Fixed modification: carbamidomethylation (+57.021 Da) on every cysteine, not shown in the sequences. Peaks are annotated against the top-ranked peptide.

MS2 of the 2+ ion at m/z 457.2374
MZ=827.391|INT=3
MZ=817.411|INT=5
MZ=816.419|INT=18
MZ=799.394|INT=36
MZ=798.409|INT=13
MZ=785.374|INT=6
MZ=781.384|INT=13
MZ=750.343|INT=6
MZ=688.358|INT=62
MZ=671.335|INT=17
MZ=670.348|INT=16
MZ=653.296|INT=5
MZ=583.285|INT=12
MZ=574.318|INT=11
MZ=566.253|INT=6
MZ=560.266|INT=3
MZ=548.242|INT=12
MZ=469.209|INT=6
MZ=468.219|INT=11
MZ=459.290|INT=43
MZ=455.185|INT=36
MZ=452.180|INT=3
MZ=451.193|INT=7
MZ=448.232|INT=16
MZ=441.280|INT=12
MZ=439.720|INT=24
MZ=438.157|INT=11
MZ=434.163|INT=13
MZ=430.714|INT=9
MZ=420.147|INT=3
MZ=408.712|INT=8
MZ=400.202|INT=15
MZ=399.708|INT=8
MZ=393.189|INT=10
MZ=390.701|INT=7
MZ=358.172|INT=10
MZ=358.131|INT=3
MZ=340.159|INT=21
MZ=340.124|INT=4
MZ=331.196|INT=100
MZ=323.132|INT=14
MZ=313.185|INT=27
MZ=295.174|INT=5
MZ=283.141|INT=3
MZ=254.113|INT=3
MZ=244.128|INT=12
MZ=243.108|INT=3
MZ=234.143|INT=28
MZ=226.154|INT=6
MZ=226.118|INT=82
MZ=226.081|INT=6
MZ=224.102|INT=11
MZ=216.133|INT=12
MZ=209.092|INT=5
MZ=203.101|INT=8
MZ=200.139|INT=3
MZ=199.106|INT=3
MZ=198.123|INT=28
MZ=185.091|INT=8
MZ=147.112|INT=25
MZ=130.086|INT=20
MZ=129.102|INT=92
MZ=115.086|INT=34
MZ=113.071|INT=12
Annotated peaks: 147.112 y1, 234.143 y2, 331.196 y3, 459.290 y4, 574.318 y5, 688.358 y6, 816.419 y7, 408.712 y7^2, 226.118 b2, 340.159 b3, 455.185 b4, 583.285 b5, 129.102 y1-18, 130.086 y1-17, 216.133 y2-18, 313.185 y3-18, 441.280 y4-18, 670.348 y6-18, 671.335 y6-17, 798.409 y7-18, 799.394 y7-17, 399.708 y7-18^2, 400.202 y7-17^2, 209.092 b2-17, 323.132 b3-17, 438.157 b4-17, 566.253 b5-17, 283.141 b5-18^2, 750.343 b7-17, 198.123 a2, 448.232 parent-18^2, 185.091 internal-PS, 226.154 internal-KP, 243.108 internal-QN, 244.128 internal-DK, 358.131 internal-QND, 358.172 internal-NDK
Interpretation: PQNDKPSK, probability 99%
Mods: none
Monoisotopic mass: 912.4665 Da
Precursor mass error: -6.8 ppm
Bond coverage: 7 of 7
Taxon: Homo sapiens
Observed mass: 912.460 Da

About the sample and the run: The sample material stems from Homo sapiens. Acquired with HCD fragmentation.